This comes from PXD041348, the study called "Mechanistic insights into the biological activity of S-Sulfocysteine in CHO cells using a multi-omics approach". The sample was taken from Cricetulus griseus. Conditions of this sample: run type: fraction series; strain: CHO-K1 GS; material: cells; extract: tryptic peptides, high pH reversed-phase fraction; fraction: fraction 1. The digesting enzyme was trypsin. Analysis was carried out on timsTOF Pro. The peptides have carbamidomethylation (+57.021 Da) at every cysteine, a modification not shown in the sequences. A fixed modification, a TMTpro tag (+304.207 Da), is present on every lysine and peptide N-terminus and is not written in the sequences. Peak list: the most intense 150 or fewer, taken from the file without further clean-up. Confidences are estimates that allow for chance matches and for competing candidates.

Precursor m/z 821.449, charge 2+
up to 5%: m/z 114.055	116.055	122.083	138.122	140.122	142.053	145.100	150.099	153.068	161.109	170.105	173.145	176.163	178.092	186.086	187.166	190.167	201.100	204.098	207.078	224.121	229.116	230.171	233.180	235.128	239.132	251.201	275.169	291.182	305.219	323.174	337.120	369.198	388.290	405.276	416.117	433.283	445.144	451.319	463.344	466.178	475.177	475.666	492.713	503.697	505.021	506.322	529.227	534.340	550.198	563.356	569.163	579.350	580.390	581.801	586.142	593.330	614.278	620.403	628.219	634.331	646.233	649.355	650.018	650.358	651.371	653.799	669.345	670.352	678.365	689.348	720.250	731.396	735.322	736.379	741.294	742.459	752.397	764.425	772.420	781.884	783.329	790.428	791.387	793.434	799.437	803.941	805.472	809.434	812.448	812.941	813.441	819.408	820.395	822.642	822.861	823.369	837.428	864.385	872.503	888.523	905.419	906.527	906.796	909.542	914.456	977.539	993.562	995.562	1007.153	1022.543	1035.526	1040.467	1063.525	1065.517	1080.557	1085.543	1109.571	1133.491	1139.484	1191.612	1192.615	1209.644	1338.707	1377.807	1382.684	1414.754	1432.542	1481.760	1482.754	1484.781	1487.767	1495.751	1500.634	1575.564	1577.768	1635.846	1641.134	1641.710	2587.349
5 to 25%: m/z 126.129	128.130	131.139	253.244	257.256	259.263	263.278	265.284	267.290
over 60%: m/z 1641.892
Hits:
  QTDSTPEQK 90%
Modifications: only the fixed ones
Calculated monoisotopic mass: 1640.8867 Da
Backbone bonds with an ion: 6 of 8
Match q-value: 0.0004
Precursor neutral mass: 1640.883 Da
Order not fixed by the main ion series: T2-D3, P6-E7
Marked peaks: 126.129 = reporter, 128.130 = reporter, 131.139 = reporter, 405.276 = a1+, 451.319 = y1+, 506.322 = a2+, 649.355 = b3+, 650.358 = b3+ isotope, 736.379 = b4+, 805.472 = y4+, 809.434 = a5+, 812.448 = p-H2O++, 812.941 = p-NH3++, 813.441 = p-NH3++ isotope, 819.408 = b5-H2O+, 837.428 = b5+, 888.523 = y5-H2O+, 906.527 = y5+, 993.562 = y6+, 1035.526 = a7+, 1063.525 = b7+, 1191.612 = y8-H2O+, 1192.615 = y8-H2O+ isotope, 1209.644 = y8+, 1641.892 = p+